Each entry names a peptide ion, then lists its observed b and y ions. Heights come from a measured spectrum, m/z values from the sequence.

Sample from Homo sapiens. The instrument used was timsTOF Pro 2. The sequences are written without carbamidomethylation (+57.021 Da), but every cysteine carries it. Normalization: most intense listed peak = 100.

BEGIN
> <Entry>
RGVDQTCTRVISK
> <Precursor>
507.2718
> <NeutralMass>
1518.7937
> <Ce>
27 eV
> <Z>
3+
1092.583:5% "y_9"
863.477:44% "y_7"
817.362:32% "b_7"
703.446:36% "y_6"
687.351:87% "b_12^2"
657.331:51% "b_6"
653.843:61% "y_11^2"
643.835:100% "b_11^2"
602.398:33% "y_5"
587.293:52% "b_10^2"
556.284:74% "b_5"
537.759:69% "b_9^2"
428.225:85% "b_4"
END

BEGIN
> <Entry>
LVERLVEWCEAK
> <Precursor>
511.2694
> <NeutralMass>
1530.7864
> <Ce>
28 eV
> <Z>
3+
921.413:21% "y_7"
839.499:43% "b_7"
822.345:99% "y_6"
710.456:29% "b_6"
709.858:100% "y_11^2"
693.348:45% "b_11^2"
693.302:58% "y_5"
660.324:73% "y_10^2"
611.388:26% "b_5"
595.803:11% "y_9^2"
507.223:62% "y_4"
498.303:70% "b_4"
249.655:53% "b_4^2"
END

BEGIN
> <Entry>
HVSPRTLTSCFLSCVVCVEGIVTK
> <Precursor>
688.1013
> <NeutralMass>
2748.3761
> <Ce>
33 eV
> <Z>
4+
1350.676:17% "y_12"
1145.542:46% "b_20^2"
1139.563:21% "b_10"
1103.613:29% "y_10"
1004.544:43% "y_9"
922.961:44% "b_16^2"
905.476:98% "y_8"
873.427:49% "b_15^2"
823.893:69% "b_14^2"
745.445:22% "y_7"
743.877:31% "b_13^2"
700.361:82% "b_12^2"
678.368:44% "b_6"
646.377:38% "y_6"
643.819:100% "b_11^2"
632.325:39% "y_11^2"
570.285:97% "b_10^2"
517.334:13% "y_5"
502.776:65% "y_9^2"
490.270:63% "b_9^2"
453.242:81% "y_8^2"
347.229:31% "y_3"
248.160:58% "y_2"
END

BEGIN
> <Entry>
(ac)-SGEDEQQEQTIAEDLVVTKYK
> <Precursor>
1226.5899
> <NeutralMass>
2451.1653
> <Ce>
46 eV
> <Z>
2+
1165.646:25% "y_10"
688.242:55% "b_6"
638.387:65% "y_5"
539.319:76% "y_4"
310.176:100% "y_2"
END

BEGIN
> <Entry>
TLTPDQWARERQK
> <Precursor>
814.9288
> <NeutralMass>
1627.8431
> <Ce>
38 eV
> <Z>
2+
1198.585:41% "b_10"
1069.542:65% "b_9"
560.315:57% "y_4"
431.272:100% "y_3"
215.139:82% "b_2"
END

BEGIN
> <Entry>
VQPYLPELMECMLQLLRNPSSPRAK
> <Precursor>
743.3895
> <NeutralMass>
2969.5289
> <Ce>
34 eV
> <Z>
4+
1360.628:44% "b_11"
1242.150:36% "y_21^2"
1185.608:40% "y_20^2"
1137.082:83% "y_19^2"
1072.561:71% "y_18^2"
1016.018:77% "y_17^2"
950.498:82% "y_16^2"
885.977:98% "y_15^2"
856.464:56% "y_8"
827.430:48% "b_7"
740.441:64% "y_13^2"
683.899:65% "y_12^2"
645.368:48% "y_6"
619.870:59% "y_11^2"
601.334:29% "b_5"
506.786:100% "y_9^2"
488.250:79% "b_4"
471.304:69% "y_4"
END

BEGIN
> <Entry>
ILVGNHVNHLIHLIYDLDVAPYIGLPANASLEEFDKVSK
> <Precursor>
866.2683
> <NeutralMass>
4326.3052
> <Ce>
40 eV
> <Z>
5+
1397.276:29% "b_25^2"
1210.705:35% "b_11"
1125.623:100% "b_20^2"
1040.571:59% "b_18^2"
1039.544:16% "y_19^2"
983.057:99% "b_17^2"
981.489:78% "y_8"
926.515:64% "b_16^2"
767.891:65% "y_14^2"
634.367:35% "b_6"
END